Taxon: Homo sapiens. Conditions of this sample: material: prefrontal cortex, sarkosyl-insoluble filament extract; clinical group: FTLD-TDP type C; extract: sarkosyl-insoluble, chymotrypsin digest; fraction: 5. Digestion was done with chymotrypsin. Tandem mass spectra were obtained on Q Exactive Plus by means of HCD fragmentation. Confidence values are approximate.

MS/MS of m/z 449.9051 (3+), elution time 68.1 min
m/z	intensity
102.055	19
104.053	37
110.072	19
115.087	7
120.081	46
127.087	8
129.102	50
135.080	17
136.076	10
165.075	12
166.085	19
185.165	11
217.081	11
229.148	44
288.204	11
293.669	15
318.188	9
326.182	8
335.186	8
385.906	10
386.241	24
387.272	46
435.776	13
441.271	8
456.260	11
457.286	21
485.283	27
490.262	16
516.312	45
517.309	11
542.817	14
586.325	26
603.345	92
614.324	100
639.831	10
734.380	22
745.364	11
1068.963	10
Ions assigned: y2 +RL 288.204; y3 +V 387.272; y4 +E 516.312; y5 +S 603.345; y6 +M 734.380; b5 485.283; b6 +E 614.324; b7 +M 745.364; y5-17 586.325; a5 457.286; int(SE) 217.081; Imm-E 102.055; Imm-M 104.053
Best candidate: ASRGIEMSEVRL (near certain)
Modified residues: none
Elemental formula: C55H98N18O19S
Monoisotopic mass: 1346.6976 Da
Precursor error: -3.1 ppm
Share of listed intensity explained: 53%
Bond coverage: 6 of 11
From protein: Dihydrolipoyl dehydrogenase, mitochondrial (DLD, P09622)
Position in protein: 107-118
Order not shown by the fragments: A1-I5, R11-L12